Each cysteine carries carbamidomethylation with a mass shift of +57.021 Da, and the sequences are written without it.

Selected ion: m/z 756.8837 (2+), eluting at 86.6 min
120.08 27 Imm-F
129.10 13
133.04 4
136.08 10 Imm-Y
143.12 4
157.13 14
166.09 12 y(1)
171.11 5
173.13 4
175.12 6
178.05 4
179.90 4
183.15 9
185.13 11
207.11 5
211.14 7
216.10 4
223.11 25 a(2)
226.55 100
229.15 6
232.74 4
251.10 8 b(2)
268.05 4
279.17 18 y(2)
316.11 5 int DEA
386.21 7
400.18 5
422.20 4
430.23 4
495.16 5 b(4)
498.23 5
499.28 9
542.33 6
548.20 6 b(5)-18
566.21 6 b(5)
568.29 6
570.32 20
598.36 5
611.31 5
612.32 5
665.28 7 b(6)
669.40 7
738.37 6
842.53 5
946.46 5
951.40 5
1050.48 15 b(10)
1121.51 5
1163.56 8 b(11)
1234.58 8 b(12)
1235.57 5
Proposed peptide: SYDEAVKEGAIALF
Posterior probability: 0.99
Modifications: none; Mass error: +1.4 ppm; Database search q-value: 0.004; Taxon: Fervidobacterium changbaicum

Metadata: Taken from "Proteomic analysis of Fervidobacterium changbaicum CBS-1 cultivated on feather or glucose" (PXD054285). organism=Fervidobacterium changbaicum. Sample details: strain: CBS-1; genome: CP026721. The proteins underwent trypsin digestion. Acquisition was done on Orbitrap Exploris 480.